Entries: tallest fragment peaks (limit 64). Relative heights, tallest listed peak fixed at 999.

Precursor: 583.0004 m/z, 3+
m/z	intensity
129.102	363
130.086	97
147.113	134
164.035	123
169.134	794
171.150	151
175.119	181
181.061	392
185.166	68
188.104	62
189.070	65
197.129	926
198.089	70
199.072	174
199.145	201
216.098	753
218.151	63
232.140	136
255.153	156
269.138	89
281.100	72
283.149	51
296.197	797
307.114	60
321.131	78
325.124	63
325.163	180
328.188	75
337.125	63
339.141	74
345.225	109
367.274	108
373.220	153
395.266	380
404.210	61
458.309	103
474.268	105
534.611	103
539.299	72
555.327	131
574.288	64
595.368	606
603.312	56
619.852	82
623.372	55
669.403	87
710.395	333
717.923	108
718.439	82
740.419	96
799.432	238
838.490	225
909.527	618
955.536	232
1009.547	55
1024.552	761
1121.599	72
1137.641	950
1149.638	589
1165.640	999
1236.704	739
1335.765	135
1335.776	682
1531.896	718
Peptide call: SQPVVVIDAKDHLLGR
P(correct): 0.99
Mods: none | Molecular formula: C77H131N23O23 | Monoisotopic mass: 1745.9788 Da | Cleavages seen: 12 of 15 | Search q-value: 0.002 | Protein: Large ribosomal subunit protein uL13B (RPL16B, P26785) | Precursor neutral mass: 1745.979 Da | Order taken from the database: S1-Q2, D8-K10
Ions assigned:
129.102	363	?
130.086	97	?
147.113	134	?
164.035	123	?
169.134	794	int. PV-CO
171.150	151	int. VV-CO
175.119	181	y1
181.061	392	?
185.166	68	?
188.104	62	a2
189.070	65	?
197.129	926	int. PV
198.089	70	b2-H2O
199.072	174	b2-NH3
199.145	201	int. VV
216.098	753	b2
218.151	63	?
232.140	136	y2
255.153	156	?
269.138	89	?
281.100	72	?
283.149	51	?
296.197	797	int. PVV
307.114	60	?
321.131	78	?
325.124	63	?
325.163	180	?
328.188	75	int. VID
337.125	63	?
339.141	74	?
345.225	109	y3
367.274	108	?
373.220	153	?
395.266	380	int. PVVV
404.210	61	?
458.309	103	y4
474.268	105	?
534.611	103	?
539.299	72	?
555.327	131	?
574.288	64	?
595.368	606	y5
603.312	56	?
619.852	82	?
623.372	55	int. PVVVID
669.403	87	?
710.395	333	y6
717.923	108	y13++
718.439	82	?
740.419	96	?
799.432	238	?
838.490	225	?
909.527	618	?
955.536	232	?
1009.547	55	?
1024.552	761	y9
1121.599	72	?
1137.641	950	y10
1149.638	589	?
1165.640	999	?
1236.704	739	y11
1335.765	135	?
1335.776	682	y12
1531.896	718	y14

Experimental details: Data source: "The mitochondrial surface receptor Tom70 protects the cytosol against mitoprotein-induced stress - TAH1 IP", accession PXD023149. In terms of species, the sample is from Saccharomyces cerevisiae. Experimental condition: material: cell lysate; extract: GFP-Trap immunoprecipitate. Protein digestion was performed with trypsin. Spectra from Q Exactive HF. Peaks come from MaxQuant's processed lists, in which most multiply charged fragments are given as 1+.